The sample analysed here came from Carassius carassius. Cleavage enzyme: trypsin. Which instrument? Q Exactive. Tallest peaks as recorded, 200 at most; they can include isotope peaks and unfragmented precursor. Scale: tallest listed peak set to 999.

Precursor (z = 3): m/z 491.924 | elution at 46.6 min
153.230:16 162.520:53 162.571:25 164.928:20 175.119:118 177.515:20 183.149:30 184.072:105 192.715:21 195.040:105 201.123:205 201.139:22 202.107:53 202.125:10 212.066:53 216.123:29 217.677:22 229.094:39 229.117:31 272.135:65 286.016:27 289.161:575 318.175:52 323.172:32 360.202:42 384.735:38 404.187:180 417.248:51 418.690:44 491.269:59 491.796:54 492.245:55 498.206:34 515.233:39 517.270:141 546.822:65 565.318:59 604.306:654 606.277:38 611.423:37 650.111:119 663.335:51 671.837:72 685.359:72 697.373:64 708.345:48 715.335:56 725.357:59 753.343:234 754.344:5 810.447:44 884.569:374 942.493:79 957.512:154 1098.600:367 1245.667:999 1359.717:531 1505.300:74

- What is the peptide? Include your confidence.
  NNFRPLQSLDNR (99%)

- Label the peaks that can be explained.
  175.119  y1
201.123  internal-SL
202.125  internal-SL iso1
212.066  b2-NH3
229.094  b2
229.117  internal-LD
272.135  y2-NH3
289.161  y2
404.187  y3
515.233  b4-NH3
517.270  y4
604.306  y5
671.837  y11-NH3++
715.335  y6-NH3
942.493  y8
1098.600  y9
1245.667  y10
1359.717  y11

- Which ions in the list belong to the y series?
  y1, y2, y3, y4, y5, y8, y9, y10 and y11.

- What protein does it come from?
  protein-tyrosine-phosphatase (ptprga, A0A6P6MP16, Carassius auratus), residues 304 to 315; number of other genes with the same peptide: 1.

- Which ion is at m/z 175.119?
  The peak at m/z 175.119 belongs to y1, i.e. the last residue (R), charge 1+.

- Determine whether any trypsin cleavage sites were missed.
  There are none.